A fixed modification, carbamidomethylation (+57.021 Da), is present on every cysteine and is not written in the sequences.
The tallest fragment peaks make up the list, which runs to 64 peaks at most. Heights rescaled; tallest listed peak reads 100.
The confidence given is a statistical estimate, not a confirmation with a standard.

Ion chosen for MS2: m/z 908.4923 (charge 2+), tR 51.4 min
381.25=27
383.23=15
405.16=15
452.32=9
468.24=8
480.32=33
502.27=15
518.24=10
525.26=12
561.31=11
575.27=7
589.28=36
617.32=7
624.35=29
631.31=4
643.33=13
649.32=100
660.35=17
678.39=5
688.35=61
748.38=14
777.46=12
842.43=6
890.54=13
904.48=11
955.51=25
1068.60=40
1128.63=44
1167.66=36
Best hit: WAM[Oxidation]LAVPGILVPEALGY (prob. 70%) / W[Oxidation]AMLAVPGILVPEALGY (prob. 25%)
The site of the modification is ambiguous.
Protein: Chlorophyll a-b binding protein 6, chloroplastic (LHCA1, Q01667)
Protein's organism: Arabidopsis thaliana
Observed mass: 1814.970 Da
Fragment annotation for the leading candidate: 381.25 internal LAVP; 405.16 b3; 468.24 internal PEALG; 480.32 internal PGILV; 518.24 b4; 589.28 b5; 624.35 b6-CH4SO; 631.31 y6-H2O; 649.32 y6; 660.35 a6; 688.35 b6; 748.38 y7; 842.43 b8; 955.51 b9; 1068.60 b10; 1128.63 y11; 1167.66 b11

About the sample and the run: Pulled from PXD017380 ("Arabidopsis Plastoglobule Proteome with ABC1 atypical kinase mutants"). The sample derives from Arabidopsis thaliana. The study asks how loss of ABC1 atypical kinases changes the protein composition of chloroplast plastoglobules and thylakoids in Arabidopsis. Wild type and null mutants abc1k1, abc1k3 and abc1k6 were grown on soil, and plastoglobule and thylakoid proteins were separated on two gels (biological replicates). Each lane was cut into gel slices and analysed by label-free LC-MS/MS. Conditions of this sample: strain: Col-0; time: 2.5 weeks growth; medium: soil, 16 hour photoperiod. Proteolysis was carried out with trypsin. Spectra were acquired on Q Exactive.